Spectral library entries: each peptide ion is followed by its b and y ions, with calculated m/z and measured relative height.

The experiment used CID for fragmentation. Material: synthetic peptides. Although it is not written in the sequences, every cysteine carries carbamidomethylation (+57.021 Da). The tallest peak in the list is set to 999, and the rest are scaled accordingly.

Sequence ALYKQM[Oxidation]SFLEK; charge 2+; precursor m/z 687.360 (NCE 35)
[276.1554,69] "y2+" | [312.1736,2] "y5++" | [348.1918,59] "b3+" | [376.1940,6] "b6++" | [385.6913,2] "y6++" | [389.2395,80] "y3+" | [449.7206,5] "y7++" | [476.2867,47] "b4+" | [493.2442,21] "b8++" | [513.7681,250] "y8++" |
[536.3079,81] "y4+" | [549.7863,16] "b9++" | [595.2997,999] "y9++" | [604.3453,104] "b5+" | [614.3076,11] "b10++" | [623.3399,162] "y5+" | [651.8417,86] "y10++" | [751.3807,71] "b6+" | [770.3753,172] "y6+" | [838.4128,31] "b7+" |
[898.4339,460] "y7+" | [985.4811,64] "b8+" | [1026.5288,191] "y8+" | [1098.5652,117] "b9+" | [1189.5922,121] "y9+" | [1227.6078,139] "b10+" | [1302.6763,1] "y10+"

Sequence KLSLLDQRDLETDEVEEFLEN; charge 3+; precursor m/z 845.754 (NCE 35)
[242.1863,2] "b2+" | [262.1034,23] "y2+" | [278.1969,1] "b5++" | [329.2183,4] "b3+" | [375.1874,32] "y3+" | [442.3024,5] "b4+" | [522.2559,41] "y4+" | [535.3036,14] "b9++" | [555.3865,10] "b5+" | [591.8457,16] "b10++" |
[651.2985,37] "y5+" | [656.3670,39] "b11++" | [670.4134,29] "b6+" | [706.8908,51] "b12++" | [764.4043,72] "b13++" | [780.3410,102] "y6+" | [798.4720,19] "b7+" | [828.9256,128] "b14++" | [869.3943,17] "y14++" | [878.4598,213] "b15++" |
[879.4094,74] "y7+" | [933.4236,36] "y15++" | [942.9811,212] "b16++" | [954.5731,11] "b8+" | [990.9371,40] "y16++" | [1007.5024,418] "b17++" | [1008.4520,142] "y8+" | [1047.4791,12] "y17++" | [1069.6000,14] "b9+" | [1081.0366,721] "b18++" |
[1123.4790,28] "y9+" | [1137.5786,999] "b19++" | [1147.5371,49] "y19++" | [1182.6841,5] "b10+" | [1202.1000,997] "b20++" | [1224.5266,14] "y10+" | [1311.7267,2] "b11+" | [1353.5692,7] "y11+" | [1412.7744,5] "b12+" | [1466.6533,2] "y12+" |
[1527.8013,2] "b13+" | [1581.6803,1] "y13+" | [1755.9124,1] "b15+"

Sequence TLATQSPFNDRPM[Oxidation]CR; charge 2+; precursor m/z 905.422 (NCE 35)
[286.1761,8] "b3+" | [335.1496,33] "y2+" | [387.2238,35] "b4+" | [482.1850,9] "y3+" | [515.2824,547] "b5+" | [556.2422,17] "y8++" | [579.2378,380] "y4+" | [602.3144,116] "b6+" | [604.7686,141] "y9++" | [616.3069,60] "b11++" |
[648.2846,105] "y10++" | [664.8333,62] "b12++" | [699.3672,40] "b7+" | [712.3139,41] "y11++" | [735.3389,999] "y5+" | [738.3510,25] "b13++" | [762.8378,53] "y12++" | [798.3563,235] "y13++" | [818.3663,90] "b14++" | [846.4356,86] "b8+" |
[850.3658,121] "y6+" | [854.8983,92] "y14++" | [960.4785,45] "b9+" | [964.4088,23] "y7+" | [1075.5055,757] "b10+" | [1111.4772,64] "y8+" | [1208.5299,34] "y9+" | [1231.6066,338] "b11+" | [1295.5620,8] "y10+" | [1328.6593,12] "b12+" |
[1423.6205,6] "y11+" | [1475.6947,40] "b13+" | [1524.6682,21] "y12+" | [1595.7053,4] "y13+" | [1635.7253,48] "b14+"

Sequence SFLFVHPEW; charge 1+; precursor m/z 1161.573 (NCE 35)
[334.1397,5] "y2+" | [348.1918,20] "b3+" | [431.1925,62] "y3+" | [495.2602,63] "b4+" | [568.2514,107] "y4+" | [594.3286,130] "b5+" | [667.3198,41] "y5+" | [731.3875,999] "b6+" | [814.3882,71] "y6+" | [828.4403,40] "b7+" |
[927.4723,69] "y7+" | [957.4828,219] "b8+" | [1074.5408,4] "y8+"